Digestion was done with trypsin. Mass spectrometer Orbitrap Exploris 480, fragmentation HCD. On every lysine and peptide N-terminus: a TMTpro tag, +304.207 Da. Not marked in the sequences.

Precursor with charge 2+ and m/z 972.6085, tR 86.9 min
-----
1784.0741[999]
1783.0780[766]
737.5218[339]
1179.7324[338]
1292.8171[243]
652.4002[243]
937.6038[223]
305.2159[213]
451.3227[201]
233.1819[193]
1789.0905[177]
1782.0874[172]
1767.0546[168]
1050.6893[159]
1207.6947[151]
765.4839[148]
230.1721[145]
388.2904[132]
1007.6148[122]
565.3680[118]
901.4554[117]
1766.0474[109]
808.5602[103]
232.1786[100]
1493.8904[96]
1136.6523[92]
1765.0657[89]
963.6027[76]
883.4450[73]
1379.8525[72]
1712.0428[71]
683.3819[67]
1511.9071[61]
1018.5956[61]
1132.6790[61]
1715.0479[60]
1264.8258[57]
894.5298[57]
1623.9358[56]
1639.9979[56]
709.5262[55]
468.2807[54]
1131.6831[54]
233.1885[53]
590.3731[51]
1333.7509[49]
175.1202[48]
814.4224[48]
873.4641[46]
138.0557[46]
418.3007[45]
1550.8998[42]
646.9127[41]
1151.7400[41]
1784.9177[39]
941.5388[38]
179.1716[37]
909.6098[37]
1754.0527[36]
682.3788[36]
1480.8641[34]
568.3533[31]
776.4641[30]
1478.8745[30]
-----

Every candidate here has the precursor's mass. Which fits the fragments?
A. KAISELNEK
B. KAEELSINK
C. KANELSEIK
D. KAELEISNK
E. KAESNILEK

D, i.e. KAELEISNK. b and y ions matched: 6 for A, 13 for B, 6 for C, 18 for D and 8 for E.

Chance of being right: 0.99
Ion assignments: 305.2159 tag ion, 451.3227 y1, 565.3680 y2, 590.3731 b5++, 646.9127 b6++, 652.4002 y3, 709.5262 a1, 737.5218 b1, 765.4839 y4, 808.5602 b2, 894.5298 y5, 909.6098 a3, 937.6038 b3, 963.6027 precursor-H2O++, 1007.6148 y6, 1050.6893 b4, 1136.6523 y7, 1151.7400 a5, 1179.7324 b5, 1207.6947 y8, 1264.8258 a6, 1292.8171 b6, 1379.8525 b7, 1493.8904 b8